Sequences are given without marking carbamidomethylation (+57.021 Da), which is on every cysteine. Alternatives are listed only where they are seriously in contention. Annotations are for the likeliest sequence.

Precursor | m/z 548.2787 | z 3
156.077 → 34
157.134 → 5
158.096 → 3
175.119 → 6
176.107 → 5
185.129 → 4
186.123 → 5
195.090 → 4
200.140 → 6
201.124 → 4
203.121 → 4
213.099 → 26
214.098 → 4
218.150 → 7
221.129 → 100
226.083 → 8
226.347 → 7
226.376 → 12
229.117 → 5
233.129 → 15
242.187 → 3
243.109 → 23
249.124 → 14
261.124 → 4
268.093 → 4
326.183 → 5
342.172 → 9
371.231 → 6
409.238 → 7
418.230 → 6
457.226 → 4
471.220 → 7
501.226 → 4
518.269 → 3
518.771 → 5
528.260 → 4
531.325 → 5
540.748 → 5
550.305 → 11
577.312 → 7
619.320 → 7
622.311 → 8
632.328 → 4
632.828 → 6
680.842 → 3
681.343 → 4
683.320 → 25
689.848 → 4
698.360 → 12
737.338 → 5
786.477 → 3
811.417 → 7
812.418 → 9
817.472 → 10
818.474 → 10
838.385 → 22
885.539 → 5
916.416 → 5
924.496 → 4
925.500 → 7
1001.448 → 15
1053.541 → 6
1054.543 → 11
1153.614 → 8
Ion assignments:
156.08 → y1+
195.09 → y2-H2O+
213.10 → y2+
221.13 → a2+
229.12 → y4++
249.12 → b2+
326.18 → y3+
371.23 → int. EIK
457.23 → y4+
471.22 → int. NQVE
518.27 → y9-H2O++
632.33 → y11-NH3++
683.32 → y6+
811.42 → y7+
924.50 → y8+
1053.54 → y9+
Best match: TFNQVEIKPEMIGH, secure
PTMs: none
Chemical formula: C73H115N19O22S
Calculated monoisotopic mass: 1641.8185 Da
Mass error: -2.6 ppm
Matched intensity: 42%
Bonds covered: 9 of 13
Protein's organism: Homo sapiens
Neutral mass: 1641.814 Da
Residues whose order the peaks leave open: T1-F2, N3-V5, P9-E10

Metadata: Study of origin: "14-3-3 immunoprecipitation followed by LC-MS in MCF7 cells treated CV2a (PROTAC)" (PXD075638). In terms of species, the sample is from Homo sapiens. Pan-14-3-3 antibody immunoprecipitation from 1 mg lysate on protein A/G magnetic beads, on-bead trypsin digestion, C18 desalting; nanoLC C18 50 cm, 68 min gradient, Orbitrap Exploris 480, DDA HCD positive mode. Proteins were cut into peptides with trypsin. Fragmentation: HCD; instrument: Orbitrap Exploris 480.